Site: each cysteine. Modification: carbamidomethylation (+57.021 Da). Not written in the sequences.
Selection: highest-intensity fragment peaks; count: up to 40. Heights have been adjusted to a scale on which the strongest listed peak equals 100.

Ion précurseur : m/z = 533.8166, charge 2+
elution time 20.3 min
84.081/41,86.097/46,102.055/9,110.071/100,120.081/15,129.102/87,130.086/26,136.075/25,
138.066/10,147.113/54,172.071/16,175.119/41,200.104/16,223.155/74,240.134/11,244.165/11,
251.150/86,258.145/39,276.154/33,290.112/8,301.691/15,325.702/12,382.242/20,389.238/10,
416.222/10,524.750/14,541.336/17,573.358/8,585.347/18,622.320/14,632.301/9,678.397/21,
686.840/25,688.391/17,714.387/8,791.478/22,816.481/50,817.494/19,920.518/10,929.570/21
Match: HLKDALIEK
Certainty: 99%
Molecular formula: C48H83N13O14; Calculated monoisotopic mass: 1065.6182 Da; Error: +0.4 ppm; Bonds covered: 7 of 8; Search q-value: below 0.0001; Precursor neutral mass: 1065.619 Da
Fragment assignments:
110.071 imm H
129.102 y1-18
251.150 b2
223.155 a2
147.113 y1
816.481 y7
86.097 imm L/I
84.081 imm K-17
258.145 y2-18
276.154 y2
130.086 y1-17
791.478 b7
678.397 b6
929.570 y8
688.391 y6
920.518 b8
389.238 y3
102.055 imm E
573.358 y5

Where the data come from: Species sampled: Nasonia vitripennis. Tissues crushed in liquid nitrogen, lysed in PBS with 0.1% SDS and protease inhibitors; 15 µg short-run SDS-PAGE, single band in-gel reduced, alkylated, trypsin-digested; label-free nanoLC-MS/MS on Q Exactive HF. Peptides were generated by digestion with trypsin. Analysis was carried out on Q Exactive HF.